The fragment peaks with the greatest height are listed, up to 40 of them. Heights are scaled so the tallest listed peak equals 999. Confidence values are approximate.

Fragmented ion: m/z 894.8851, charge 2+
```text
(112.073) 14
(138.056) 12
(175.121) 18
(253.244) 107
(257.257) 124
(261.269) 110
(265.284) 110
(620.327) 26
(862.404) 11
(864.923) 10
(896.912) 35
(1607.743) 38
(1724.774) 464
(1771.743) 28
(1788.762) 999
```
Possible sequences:
1) [TMTpro]-EADANPSC[Carbamidomethyl]ASM[Oxidation]C[Carbamidomethyl]R 60%
Interpreted peaks:
y1	175.121
b3	620.327
prec	1788.762

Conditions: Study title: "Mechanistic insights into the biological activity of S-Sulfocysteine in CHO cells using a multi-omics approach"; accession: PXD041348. The sample was prepared from Cricetulus griseus. Sample details: run type: fraction series; strain: CHO-K1 GS; material: cells; extract: tryptic peptides, high pH reversed-phase fraction; fraction: fraction 1. Digestion protease: trypsin. The instrument in this experiment was timsTOF Pro.